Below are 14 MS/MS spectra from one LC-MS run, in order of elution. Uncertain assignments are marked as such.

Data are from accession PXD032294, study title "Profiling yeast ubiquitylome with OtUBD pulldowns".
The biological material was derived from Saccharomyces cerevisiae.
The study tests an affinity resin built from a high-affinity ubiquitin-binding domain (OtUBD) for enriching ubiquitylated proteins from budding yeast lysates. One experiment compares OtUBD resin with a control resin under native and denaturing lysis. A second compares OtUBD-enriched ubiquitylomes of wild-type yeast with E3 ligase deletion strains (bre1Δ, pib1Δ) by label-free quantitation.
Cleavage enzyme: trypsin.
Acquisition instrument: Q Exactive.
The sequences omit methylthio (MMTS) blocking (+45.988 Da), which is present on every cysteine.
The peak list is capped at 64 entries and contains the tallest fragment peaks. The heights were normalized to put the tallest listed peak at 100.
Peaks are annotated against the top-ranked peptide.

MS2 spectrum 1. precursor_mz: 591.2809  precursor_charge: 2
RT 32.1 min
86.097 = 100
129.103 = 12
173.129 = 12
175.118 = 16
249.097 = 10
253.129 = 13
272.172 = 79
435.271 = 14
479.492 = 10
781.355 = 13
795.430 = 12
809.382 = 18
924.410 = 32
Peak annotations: 175.118 y1; 272.172 y2; 781.355 b7
Likeliest peptide: YNKNSSSEPR
Conf.: favoured, 75%

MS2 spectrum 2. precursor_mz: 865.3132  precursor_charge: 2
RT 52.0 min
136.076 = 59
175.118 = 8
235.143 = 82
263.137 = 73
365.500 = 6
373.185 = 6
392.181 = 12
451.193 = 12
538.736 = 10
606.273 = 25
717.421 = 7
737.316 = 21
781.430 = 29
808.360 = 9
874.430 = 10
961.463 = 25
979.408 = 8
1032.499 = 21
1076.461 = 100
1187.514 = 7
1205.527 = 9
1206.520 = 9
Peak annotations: no assignments
Likeliest peptide: unidentified

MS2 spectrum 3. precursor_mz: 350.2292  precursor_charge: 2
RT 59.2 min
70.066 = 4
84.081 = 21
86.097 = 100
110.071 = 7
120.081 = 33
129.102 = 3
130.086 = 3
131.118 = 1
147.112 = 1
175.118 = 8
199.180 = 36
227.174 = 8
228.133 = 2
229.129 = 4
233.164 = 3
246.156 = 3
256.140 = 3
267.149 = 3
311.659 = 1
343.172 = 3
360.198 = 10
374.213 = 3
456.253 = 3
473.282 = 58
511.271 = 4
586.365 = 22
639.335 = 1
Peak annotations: 175.118 y1; 473.282 y5; 586.365 y6; 227.174 b2; 456.253 y5-NH3; 199.180 a2; 86.097 Imm-L/I
Likeliest peptide: IIGALGR
Conf.: outside chance, 15%
Also possible: ILGALGR, outside chance, 10%
I/L variants: identical fragment masses.

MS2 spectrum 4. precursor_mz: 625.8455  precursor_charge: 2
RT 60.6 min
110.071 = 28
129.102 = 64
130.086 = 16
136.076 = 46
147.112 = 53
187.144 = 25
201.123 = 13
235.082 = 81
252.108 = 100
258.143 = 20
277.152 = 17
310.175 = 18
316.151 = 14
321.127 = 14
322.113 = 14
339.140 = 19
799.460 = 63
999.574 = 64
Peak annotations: 147.112 y1; 799.460 y7; 999.574 y9; 252.108 b2; 339.140 b3; 129.102 y1-H2O; 130.086 y1-NH3; 235.082 b2-NH3; 321.127 b3-H2O; 322.113 b3-NH3; 201.123 internal SL; 110.071 Imm-H
Likeliest peptide: NHSLPTNLQVK
Conf.: probable, 90%

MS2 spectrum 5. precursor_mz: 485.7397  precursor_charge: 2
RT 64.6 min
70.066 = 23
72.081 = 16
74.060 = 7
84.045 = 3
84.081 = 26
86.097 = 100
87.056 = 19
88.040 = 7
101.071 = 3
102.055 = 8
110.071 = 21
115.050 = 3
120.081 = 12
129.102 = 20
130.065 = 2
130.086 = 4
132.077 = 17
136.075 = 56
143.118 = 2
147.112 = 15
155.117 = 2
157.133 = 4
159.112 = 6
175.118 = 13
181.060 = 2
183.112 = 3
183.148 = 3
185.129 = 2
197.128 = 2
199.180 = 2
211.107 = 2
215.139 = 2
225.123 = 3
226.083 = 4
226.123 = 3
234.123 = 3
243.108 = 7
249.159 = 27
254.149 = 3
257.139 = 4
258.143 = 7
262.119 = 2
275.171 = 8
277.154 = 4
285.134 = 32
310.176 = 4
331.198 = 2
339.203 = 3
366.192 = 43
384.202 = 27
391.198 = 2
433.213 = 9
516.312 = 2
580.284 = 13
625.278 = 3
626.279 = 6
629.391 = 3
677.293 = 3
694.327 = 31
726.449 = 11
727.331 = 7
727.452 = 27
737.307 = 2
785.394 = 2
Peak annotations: 175.118 y1; 433.213 y4; 580.284 y5; 694.327 y6; 277.154 b2; 391.198 b3; 677.293 y6-NH3; 249.159 a2; 86.097 Imm-L/I; 87.056 Imm-N; 120.081 Imm-F; 136.075 Imm-Y
Likeliest peptide: YLNFSGNR
Conf.: uncertain, 50%

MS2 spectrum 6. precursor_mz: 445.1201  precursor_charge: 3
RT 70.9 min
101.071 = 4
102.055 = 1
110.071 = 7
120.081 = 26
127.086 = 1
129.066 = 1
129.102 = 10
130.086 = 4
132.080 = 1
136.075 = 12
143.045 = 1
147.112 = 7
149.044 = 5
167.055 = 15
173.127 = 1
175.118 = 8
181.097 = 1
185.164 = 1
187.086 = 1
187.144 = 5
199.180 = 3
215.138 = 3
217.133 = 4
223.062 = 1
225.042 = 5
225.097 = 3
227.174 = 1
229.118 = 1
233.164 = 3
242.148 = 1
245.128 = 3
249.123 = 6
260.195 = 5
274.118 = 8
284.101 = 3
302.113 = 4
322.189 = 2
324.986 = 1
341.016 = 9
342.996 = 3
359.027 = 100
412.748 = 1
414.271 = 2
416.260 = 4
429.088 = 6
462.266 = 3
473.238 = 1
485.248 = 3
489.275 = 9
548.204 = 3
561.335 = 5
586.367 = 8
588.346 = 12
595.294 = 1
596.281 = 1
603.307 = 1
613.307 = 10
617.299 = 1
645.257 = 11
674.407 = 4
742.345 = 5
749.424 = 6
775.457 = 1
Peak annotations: no assignments
Likeliest peptide: unknown

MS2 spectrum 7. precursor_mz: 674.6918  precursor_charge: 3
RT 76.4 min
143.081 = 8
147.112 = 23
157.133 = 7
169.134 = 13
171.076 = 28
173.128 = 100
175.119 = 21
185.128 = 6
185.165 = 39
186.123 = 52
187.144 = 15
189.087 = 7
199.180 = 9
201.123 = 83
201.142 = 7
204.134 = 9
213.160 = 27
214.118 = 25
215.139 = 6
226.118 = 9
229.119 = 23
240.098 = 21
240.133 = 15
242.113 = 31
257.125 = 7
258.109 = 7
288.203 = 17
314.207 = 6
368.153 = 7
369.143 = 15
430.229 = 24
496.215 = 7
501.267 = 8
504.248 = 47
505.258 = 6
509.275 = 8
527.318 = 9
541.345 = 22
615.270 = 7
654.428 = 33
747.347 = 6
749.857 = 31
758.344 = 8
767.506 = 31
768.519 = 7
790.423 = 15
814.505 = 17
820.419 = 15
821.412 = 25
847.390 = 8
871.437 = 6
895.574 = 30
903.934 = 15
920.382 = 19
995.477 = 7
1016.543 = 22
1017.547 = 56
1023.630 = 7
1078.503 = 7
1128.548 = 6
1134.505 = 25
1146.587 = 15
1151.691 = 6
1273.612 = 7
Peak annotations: no assignments
Likeliest peptide: unidentified

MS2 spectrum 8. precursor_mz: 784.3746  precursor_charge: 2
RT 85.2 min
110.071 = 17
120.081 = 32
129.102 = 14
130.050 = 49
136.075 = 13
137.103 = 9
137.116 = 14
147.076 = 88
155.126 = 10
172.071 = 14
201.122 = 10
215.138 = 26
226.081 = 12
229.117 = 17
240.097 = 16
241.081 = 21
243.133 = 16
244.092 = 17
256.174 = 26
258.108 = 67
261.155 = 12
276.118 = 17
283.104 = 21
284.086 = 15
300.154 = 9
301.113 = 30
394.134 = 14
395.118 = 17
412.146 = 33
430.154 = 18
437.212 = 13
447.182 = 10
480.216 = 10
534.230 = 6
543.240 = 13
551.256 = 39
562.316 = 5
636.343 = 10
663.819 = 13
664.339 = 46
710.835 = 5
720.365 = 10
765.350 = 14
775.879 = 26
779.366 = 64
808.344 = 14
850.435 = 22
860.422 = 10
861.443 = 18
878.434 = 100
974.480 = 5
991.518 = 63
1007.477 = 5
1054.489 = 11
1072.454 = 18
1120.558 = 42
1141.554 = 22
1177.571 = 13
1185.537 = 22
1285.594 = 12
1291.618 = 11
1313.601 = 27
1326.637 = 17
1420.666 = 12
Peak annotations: no assignments
Likeliest peptide: no peptide assigned

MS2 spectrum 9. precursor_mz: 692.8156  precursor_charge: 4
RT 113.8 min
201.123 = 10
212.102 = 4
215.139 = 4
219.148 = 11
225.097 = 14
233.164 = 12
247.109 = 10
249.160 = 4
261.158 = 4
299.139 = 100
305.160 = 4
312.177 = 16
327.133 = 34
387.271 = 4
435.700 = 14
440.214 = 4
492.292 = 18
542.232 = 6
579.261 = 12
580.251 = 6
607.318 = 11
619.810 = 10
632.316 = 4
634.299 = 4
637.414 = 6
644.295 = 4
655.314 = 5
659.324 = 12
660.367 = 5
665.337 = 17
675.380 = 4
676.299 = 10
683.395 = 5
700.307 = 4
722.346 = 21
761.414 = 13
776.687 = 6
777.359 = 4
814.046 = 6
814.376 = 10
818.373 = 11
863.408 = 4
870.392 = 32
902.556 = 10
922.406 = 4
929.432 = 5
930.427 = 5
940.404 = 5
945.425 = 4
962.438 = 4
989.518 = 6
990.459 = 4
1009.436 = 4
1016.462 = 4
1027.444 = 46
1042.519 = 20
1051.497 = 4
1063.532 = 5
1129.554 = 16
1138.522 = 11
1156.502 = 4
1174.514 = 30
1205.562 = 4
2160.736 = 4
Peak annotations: no assignments
Likeliest peptide: unassigned

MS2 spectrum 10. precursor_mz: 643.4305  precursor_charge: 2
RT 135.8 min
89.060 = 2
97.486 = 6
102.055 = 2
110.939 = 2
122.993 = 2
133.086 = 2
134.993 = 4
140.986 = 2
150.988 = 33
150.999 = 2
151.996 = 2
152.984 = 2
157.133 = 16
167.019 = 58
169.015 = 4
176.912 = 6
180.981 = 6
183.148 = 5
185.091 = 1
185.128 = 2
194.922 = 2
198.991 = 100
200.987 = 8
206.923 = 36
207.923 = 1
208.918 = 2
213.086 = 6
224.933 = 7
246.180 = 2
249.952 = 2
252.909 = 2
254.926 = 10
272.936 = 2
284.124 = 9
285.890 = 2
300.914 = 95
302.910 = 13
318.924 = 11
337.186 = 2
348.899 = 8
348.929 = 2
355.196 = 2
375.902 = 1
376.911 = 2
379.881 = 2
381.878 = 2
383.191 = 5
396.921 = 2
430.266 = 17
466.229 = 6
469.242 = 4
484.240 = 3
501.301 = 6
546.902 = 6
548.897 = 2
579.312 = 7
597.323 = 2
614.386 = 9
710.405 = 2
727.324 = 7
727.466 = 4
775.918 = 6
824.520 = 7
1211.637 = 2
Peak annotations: no assignments
Likeliest peptide: no reliable match

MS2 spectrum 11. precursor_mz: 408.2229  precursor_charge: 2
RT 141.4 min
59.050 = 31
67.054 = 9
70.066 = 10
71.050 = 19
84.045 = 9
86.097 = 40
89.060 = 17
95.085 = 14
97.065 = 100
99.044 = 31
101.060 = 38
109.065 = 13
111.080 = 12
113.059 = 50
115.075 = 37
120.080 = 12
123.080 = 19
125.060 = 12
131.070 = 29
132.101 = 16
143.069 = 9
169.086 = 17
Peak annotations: no assignments
Likeliest peptide: no reliable match

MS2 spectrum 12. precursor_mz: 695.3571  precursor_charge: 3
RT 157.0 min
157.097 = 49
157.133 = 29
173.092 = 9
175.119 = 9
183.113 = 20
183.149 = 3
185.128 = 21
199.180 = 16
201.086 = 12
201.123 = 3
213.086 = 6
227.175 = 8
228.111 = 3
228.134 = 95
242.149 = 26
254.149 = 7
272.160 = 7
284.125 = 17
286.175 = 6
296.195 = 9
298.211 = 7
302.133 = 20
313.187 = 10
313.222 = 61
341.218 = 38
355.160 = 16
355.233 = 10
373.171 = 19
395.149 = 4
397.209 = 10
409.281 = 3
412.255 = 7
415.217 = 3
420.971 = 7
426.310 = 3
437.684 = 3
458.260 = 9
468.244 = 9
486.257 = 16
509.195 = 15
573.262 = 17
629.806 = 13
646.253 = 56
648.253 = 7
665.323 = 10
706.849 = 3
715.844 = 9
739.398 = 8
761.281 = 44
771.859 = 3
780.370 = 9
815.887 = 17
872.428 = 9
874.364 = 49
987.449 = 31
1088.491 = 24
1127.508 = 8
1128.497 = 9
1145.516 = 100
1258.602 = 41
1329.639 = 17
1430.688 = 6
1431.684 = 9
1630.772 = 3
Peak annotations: no assignments
Likeliest peptide: no peptide assigned

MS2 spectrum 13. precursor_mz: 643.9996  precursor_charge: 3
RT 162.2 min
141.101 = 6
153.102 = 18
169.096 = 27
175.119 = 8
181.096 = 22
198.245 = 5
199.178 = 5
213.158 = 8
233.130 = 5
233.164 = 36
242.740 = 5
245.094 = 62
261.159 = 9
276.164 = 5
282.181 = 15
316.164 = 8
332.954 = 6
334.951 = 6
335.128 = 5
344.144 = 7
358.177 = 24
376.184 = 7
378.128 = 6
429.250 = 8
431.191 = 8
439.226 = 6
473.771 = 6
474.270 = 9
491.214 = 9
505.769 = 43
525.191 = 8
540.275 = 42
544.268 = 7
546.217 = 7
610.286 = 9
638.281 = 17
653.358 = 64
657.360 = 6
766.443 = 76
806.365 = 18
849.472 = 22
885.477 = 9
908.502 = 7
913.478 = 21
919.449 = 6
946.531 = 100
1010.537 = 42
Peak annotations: no assignments
Likeliest peptide: no reliable match

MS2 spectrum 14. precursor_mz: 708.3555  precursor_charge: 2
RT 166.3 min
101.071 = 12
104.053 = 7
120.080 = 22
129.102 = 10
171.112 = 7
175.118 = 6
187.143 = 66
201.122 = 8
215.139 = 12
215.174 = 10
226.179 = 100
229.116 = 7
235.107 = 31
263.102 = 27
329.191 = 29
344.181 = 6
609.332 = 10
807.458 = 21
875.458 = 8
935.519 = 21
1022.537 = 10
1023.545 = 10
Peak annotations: 175.118 y1; 609.332 y5; 807.458 y7; 935.519 y8; 263.102 b2; 235.107 a2; 101.071 Imm-Q; 104.053 Imm-M; 120.080 Imm-F
Likeliest peptide: DFMSQVVSFISR
Conf.: probable, 85%